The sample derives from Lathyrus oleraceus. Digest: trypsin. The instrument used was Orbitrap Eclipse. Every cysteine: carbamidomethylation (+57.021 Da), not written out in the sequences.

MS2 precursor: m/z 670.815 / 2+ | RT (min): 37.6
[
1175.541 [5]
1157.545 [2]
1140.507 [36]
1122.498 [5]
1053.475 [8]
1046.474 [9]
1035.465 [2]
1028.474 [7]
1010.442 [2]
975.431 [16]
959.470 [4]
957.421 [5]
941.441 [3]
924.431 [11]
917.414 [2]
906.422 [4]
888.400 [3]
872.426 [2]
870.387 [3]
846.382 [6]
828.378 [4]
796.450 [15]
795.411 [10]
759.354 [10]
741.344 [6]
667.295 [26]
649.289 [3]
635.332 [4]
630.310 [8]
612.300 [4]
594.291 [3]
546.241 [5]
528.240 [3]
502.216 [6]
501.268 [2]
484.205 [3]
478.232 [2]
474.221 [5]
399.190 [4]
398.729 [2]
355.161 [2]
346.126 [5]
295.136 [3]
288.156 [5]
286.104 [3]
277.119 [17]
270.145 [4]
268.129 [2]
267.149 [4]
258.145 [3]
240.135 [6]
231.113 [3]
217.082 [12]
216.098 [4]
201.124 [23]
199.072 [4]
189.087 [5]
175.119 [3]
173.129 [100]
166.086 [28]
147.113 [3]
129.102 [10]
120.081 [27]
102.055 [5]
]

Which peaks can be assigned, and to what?
- y1 +F, 166.086
- y6, 667.295
- y8 +EK, 924.431
- y9 +E, 1053.475
- y10 +S, 1140.507
- b2 +SL, 201.124
- b3 +S, 288.156
- b5 +EE, 546.241
- b9, 959.470
- b11 +SE, 1175.541
- y2-18, 277.119
- y6-18, 649.289
- y8-18, 906.422
- y9-18, 1035.465
- y10-18, 1122.498
- b3-18, 270.145
- b4-18, 399.190
- a2, 173.129
- int TS, 189.087
- int SE-18, 199.072
- int SE, 217.082
- int EK-18, 240.135
- int EK, 258.145
- int SEE, 346.126
- int SEEK, 474.221
- int PTSSE, 502.216
- imm(E), 102.055
- imm(F), 120.081

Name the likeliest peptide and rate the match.
SLSEEKPTSSEF 99%

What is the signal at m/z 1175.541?
m/z 1175.541 = b11; the first 11 residues (SLSEEKPTSSE), charge 1+.

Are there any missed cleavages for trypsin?
None.

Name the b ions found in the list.
b2, b3, b5, b9 and b11.

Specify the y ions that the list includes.
y1, y6, y8, y9 and y10.